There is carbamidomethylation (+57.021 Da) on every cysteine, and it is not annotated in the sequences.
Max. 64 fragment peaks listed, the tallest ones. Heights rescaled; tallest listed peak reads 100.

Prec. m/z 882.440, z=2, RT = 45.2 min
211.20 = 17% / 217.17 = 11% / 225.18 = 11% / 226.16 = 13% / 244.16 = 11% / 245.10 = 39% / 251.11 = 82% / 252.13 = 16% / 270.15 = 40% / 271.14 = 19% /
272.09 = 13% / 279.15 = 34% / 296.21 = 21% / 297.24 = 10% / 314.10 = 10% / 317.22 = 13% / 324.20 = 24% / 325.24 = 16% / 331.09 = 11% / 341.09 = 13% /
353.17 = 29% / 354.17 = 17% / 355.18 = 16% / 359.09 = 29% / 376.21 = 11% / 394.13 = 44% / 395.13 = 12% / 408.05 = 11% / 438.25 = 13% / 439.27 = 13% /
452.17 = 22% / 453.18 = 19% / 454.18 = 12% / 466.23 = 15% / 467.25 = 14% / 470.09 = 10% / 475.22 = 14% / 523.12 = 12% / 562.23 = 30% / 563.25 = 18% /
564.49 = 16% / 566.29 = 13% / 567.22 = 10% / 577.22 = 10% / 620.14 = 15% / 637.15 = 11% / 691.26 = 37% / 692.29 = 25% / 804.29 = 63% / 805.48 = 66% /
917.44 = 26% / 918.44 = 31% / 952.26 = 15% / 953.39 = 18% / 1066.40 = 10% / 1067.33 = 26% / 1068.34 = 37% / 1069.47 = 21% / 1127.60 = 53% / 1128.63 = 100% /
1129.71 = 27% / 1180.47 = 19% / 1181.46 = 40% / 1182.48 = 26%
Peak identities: 251.11 is a2, 279.15 is b2, 317.22 is y3, 394.13 is b3, 395.13 is b3+i, 475.22 is y5, 523.12 is b4, 562.23 is y6, 620.14 is b5-17, 637.15 is b5, 691.26 is y7, 804.29 is y8, 917.44 is y9, 1127.60 is y11
Candidates:
1. DYDENPLIIESGTGIK (firm, 99%)
Mods: none | Calculated monoisotopic mass: 1762.8625 Da | Explained intensity: 30% | Cleavages seen: 10 of 15 | Taxon: Bacillus subtilis

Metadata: The sample originates from Bacillus subtilis subsp. subtilis NCIB 3610 = ATCC 6051 = DSM 10. Sample conditions: strain: NCIB 3610; material: pellicle biofilm cells; time: 28 h. Peptides were generated by digestion with trypsin. The data were collected using HCD fragmentation. MS2 resolution: low (0.5 m/z tolerance).